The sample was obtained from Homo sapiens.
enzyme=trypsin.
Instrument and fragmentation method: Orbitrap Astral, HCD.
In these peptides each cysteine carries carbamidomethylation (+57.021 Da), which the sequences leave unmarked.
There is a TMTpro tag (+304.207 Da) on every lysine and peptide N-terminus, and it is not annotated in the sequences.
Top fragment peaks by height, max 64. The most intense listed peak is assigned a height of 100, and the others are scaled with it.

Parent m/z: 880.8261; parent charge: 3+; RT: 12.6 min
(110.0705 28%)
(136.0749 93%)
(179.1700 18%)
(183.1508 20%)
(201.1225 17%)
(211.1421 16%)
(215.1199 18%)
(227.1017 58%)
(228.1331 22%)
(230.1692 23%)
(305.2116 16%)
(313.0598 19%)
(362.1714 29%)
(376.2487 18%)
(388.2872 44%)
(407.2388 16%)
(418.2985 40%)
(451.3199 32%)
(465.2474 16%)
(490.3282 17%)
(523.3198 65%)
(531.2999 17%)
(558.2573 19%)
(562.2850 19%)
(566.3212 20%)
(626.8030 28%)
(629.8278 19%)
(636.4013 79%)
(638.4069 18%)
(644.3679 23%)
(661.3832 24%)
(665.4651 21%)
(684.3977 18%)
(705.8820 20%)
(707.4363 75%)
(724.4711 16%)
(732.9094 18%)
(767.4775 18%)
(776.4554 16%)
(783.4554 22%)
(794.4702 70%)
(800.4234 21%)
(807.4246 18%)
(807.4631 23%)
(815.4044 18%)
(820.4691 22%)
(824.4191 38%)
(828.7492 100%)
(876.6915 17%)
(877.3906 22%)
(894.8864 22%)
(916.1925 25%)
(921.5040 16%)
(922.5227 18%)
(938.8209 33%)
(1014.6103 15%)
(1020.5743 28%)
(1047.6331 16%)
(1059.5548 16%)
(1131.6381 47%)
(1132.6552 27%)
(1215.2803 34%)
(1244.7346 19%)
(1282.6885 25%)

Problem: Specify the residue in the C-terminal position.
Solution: Glutamine [Q].

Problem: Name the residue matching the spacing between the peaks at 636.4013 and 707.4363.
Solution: Observed difference: 71.0350. Matching residue: alanine (A). Residue mass: 71.0371.

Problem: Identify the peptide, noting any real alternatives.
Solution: AFLASPEYVNLPINGNGKQ
Conf.: 0.98

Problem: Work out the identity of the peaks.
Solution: 136.0749 imm(Y), 305.2116 intact tag, 376.2487 b1, 523.3198 b2, 566.3212 y8²⁺, 636.4013 b3, 707.4363 b4, 776.4554 b5-H2O, 794.4702 b5, 807.4631 y5, 921.5040 y6, 1020.5743 b7, 1131.6381 y8, 1244.7346 y9, 1282.6885 b9

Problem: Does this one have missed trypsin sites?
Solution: Count: 1. Location: after K18.